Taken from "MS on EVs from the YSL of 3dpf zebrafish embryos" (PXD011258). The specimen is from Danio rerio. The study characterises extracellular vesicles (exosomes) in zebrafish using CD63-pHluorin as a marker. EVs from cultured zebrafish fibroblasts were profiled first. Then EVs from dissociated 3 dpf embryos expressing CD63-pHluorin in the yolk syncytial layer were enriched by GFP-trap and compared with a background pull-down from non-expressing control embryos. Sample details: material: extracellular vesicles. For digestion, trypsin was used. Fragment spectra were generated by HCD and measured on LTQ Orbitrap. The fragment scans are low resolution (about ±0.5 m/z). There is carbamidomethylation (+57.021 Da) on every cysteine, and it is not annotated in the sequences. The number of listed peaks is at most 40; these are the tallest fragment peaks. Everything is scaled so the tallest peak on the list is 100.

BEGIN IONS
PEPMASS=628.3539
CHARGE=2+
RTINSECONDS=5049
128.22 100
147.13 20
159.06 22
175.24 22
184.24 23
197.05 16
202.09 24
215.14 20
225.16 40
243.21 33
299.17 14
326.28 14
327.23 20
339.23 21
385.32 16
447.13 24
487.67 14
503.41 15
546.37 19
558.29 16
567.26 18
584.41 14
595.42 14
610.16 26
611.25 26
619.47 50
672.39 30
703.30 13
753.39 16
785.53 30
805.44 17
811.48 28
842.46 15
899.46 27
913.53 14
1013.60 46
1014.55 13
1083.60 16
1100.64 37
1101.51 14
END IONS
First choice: [Acetyl]-ISNNLNALNIK
Match confidence: favoured
Neutral mass: 1254.693 Da
Annotation:
y1	147.13
y5	558.29
y6	672.39
y7	785.53
y8	899.46
y9	1013.60
y10	1100.64
b2	243.21
b5	584.41
y10-NH3	1083.60
b2-H2O	225.16
b3-H2O	339.23
b5-NH3	567.26
a1	128.22
a2	215.14
parent-H2O^2	619.47
y9 isotope	1014.55
y10 isotope	1101.51